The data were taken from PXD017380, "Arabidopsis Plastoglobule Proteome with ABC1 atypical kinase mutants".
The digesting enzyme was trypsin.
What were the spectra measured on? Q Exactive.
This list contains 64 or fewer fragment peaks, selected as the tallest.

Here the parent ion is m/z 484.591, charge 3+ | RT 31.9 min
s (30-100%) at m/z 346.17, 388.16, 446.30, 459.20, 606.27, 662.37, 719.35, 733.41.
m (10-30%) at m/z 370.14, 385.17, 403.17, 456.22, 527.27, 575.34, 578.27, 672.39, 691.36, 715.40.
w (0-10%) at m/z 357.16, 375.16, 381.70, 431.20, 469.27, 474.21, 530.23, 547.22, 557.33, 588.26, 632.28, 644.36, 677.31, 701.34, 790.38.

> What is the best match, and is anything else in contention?
SYHAFLASESVIK
Assignment confidence: 99%

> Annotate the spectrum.
y4 at 446.30, y5 at 575.34, y6 at 662.37, y7 at 733.41, b3 at 388.16, b4 at 459.20, b5 at 606.27, b6 at 719.35, b7 at 790.38, y5-H2O at 557.33, y6-H2O at 644.36, y7-H2O at 715.40, b5-H2O at 588.26, b6-H2O at 701.34, a5 at 578.27, a6 at 691.36

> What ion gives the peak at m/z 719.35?
m/z 719.35, ion b6, the first 6 residues (SYHAFL), charge 1+.

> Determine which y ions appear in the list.
y4, y5, y6 and y7.

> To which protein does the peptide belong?
Large ribosomal subunit protein uL1y (RPL10AB, P59230), residues 105 to 117.

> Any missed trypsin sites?
It has none.